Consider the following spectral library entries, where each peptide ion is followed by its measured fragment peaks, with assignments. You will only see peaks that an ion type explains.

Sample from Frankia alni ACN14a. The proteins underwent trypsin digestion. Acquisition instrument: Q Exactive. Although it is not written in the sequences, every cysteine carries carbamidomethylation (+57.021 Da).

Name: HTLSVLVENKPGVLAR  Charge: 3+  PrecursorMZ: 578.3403
175.1191 160 y1
183.1127 36 internal LS-H2O
201.1228 27 internal LS
213.1596 29 internal VL
229.1179 37 internal VE
239.1144 136 b2
243.1466 57 internal NK
282.1806 30 internal LSV-H2O
300.1910 35 internal LSV
306.6947 97 y6²⁺
359.2411 61 y3
458.3083 46 y4
515.3300 88 y5
520.2888 104 b5-H2O
538.2993 95 b5
572.3371 76 precursor-H2O³⁺
595.3625 57 y6-NH3
612.3828 999 y6
623.3852 30 a6
633.3706 86 b6-H2O
651.3826 181 b6
691.4119 37 y13²⁺
732.4442 89 b7-H2O
740.4781 55 y7
747.9536 34 y14²⁺
750.4511 58 b7
798.4773 36 y15²⁺
854.5257 84 y8
861.4894 41 b8-H2O
966.5432 28 y9-NH3
975.5295 25 b9-H2O
983.5648 122 y9
1082.6365 72 y10
1195.7120 30 y11
Match probability: 99%

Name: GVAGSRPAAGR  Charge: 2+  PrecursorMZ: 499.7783
70.0658 107 immonium P
72.0814 86 immonium V
112.0873 169 immonium R-NH3
129.1025 999 a2
129.1134 31 immonium R
157.0971 668 b2
158.0929 101 y1-NH3
175.1191 435 y1
215.1140 72 y2-NH3
228.1342 155 b3
232.1410 39 y2
236.1364 20 y5²⁺
285.1562 24 b4
314.1869 27 y6²⁺
349.1930 24 y7-NH3²⁺
377.7019 32 y8-NH3²⁺
386.2145 70 y8²⁺
404.2139 36 b10-NH3²⁺
413.2197 282 y9-NH3²⁺
421.7328 120 y9²⁺
471.2685 711 y5
490.7747 373 precursor-H2O²⁺
491.2676 294 precursor-NH3²⁺
528.2913 214 b6
610.3421 93 y6-NH3
697.3776 101 y7-NH3
754.3951 382 y8-NH3
767.4089 40 b9
796.4391 41 a10
824.4359 194 b10
825.4346 632 y9-NH3
842.4508 208 y9
Match probability: 99%

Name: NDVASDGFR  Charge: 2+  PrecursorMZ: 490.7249
72.0816 501 immonium V
87.0561 154 a1
88.0400 217 immonium D
120.0810 93 immonium F
158.0914 93 y1-NH3
175.1192 310 y1
202.0825 330 a2
212.0668 78 b2-H2O
213.0505 52 b2-NH3
230.0772 931 b2
312.1189 115 b3-NH3
329.1455 324 b3
379.2088 577 y3
494.2367 112 y4
581.2681 397 y5
634.3004 58 y6-H2O
652.3055 999 y6
751.3741 371 y7
Match probability: 99%